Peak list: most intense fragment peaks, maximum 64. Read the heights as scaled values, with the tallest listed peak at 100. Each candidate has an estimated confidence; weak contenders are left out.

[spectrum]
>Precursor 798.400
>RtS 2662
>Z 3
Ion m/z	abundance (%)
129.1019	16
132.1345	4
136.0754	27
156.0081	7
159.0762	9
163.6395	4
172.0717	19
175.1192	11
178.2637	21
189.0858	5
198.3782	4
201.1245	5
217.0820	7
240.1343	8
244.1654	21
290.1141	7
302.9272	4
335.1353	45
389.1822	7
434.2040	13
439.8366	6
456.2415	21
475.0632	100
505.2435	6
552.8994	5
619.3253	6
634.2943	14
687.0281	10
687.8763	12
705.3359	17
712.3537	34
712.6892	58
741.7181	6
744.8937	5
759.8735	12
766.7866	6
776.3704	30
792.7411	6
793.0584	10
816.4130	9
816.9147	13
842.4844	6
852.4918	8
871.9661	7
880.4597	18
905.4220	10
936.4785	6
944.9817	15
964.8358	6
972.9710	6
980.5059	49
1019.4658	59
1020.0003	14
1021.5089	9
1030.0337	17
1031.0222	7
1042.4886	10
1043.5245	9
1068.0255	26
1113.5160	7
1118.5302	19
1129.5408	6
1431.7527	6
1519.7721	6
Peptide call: GNYVAEKISGQKVNEAAC[+57.0215]DIAR [very high, 99%]
Modifications: carbamidomethylation on C18
Formula: C100H165N31O35S
Calculated monoisotopic mass: 2392.1805 Da
Bond coverage: 13 of 21
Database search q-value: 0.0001
Residues whose order the peaks leave open: G1-N2, E6-K7, S9-K12, C18-A21
Labelled peaks:
m/z 175.1192: y1 +R
m/z 705.3359: y6
m/z 776.3704: y7 +A
m/z 905.4220: y8 +E
m/z 1019.4658: y9 +N
m/z 1118.5302: y10 +V
m/z 759.8735: y14++
m/z 816.4130: y15++ +I
m/z 944.9817: y17++ +EK
m/z 980.5059: y18++ +A
m/z 1030.0337: y19++ +V
m/z 687.0281: y19+++
m/z 172.0717: b2 +GN
m/z 335.1353: b3 +Y
m/z 434.2040: b4 +V
m/z 505.2435: b5 +A
m/z 687.8763: b13++
m/z 744.8937: b14++ +N
m/z 880.4597: b17++ +EAA
m/z 936.4785: y17-NH3++
m/z 1021.5089: y19-NH3++
m/z 201.1245: int(IS)
m/z 136.0754: Imm-Y
m/z 816.9147: y15++ 13C

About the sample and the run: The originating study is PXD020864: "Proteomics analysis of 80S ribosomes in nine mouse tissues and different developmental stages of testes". The sample was taken from Mus musculus. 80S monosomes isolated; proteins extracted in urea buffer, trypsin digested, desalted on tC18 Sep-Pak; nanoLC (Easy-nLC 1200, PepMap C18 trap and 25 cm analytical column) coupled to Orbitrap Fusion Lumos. Experimental condition: material: liver; time: adult; extract: 80S ribosome (monosome) proteins. The proteins had been digested by trypsin. MS2 spectra: HCD, acquired on Orbitrap Fusion Lumos.